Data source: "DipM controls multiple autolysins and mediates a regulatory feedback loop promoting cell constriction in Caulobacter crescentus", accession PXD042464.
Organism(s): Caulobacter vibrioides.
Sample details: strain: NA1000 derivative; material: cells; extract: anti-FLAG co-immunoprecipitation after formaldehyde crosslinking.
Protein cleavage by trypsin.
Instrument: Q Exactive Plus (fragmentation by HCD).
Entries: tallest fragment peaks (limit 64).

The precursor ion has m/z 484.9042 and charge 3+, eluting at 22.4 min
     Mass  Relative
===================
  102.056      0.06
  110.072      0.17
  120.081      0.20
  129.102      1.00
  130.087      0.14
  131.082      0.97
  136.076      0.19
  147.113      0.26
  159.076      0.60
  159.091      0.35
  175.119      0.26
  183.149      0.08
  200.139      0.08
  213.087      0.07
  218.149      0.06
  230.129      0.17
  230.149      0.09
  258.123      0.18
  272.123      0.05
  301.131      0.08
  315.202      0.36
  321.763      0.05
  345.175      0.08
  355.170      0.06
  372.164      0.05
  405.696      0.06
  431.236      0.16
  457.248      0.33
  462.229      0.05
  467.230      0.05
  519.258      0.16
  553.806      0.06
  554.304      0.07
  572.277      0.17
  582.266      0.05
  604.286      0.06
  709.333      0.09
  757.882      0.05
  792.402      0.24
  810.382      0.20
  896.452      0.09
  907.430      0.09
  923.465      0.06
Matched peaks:
110.072	immonium H
131.082	a2
159.076	b2
159.091	immonium W
175.119	y1
230.129	int. AW-CO
258.123	int. AW
355.170	y6++
372.164	int. AWN
405.696	y7++
457.248	y4
462.229	y8++
519.258	y9++
572.277	y5
709.333	y6
810.382	y7
923.465	y8
Best hit: SAAWNLTHDGPQR
Probability correct: 0.99
Modifications: none | Monoisotopic mass: 1451.6906 Da | Precursor mass error: +0.1 ppm | Matched intensity: 51% | Bond coverage: 8 of 12 | Protein: Multimodular transpeptidase-transglycosylase PbpX (pbpX, A0A0H3C6C5) | Position in protein: 119-131 | Observed mass: 1451.691 Da | Residues the ladder does not order: S1-A2, A3-W4, G10-Q12